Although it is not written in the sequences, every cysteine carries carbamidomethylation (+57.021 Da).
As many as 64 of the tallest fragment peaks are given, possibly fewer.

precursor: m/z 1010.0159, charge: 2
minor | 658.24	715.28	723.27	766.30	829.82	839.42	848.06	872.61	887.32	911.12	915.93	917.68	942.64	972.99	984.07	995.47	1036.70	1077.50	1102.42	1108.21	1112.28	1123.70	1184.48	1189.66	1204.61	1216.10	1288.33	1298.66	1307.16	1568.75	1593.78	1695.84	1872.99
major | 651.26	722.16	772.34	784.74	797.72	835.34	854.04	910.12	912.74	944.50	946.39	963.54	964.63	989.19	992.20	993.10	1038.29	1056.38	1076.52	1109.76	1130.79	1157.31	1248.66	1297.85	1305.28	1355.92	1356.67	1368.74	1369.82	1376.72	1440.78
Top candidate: GGPITW(+31.99)ADLIQIAAQSAM(+15.99)K [high, 85%]
Elemental formula: C88H143N23O29S
Monoisotopic mass: 2018.0143 Da
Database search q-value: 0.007
Source protein: Plant heme peroxidase family profile domain-containing protein (KP509_09G055900, A0A8T2U0F1)
Position in protein: 183-201
Measured neutral mass: 2018.017 Da
Residues the ladder does not order: G1-I4, W6-A7, A14-M18
Ion assignments: 651.26 (y6) | 715.28 (b7) | 722.16 (y7) | 723.27 (y7 iso1) | 835.34 (y8) | 848.06 (y15++) | 963.54 (y9) | 964.63 (y9 iso1) | 1056.38 (b10) | 1076.52 (y10) | 1077.50 (y10 iso1) | 1184.48 (b11) | 1189.66 (y11) | 1297.85 (b12) | 1298.66 (b12 iso1) | 1368.74 (b13) | 1369.82 (b13 iso1) | 1593.78 (y14) | 1872.99 (b18)

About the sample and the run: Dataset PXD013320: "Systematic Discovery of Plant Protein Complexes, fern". The sample material stems from Ceratopteris richardii. Conditions of this sample: run type: fraction series; material: frond extract; extract: native extract, size exclusion chromatography. The proteins underwent trypsin digestion. Mass spectrometer used: Orbitrap Fusion. The fragment scans are low resolution (about ±0.5 m/z).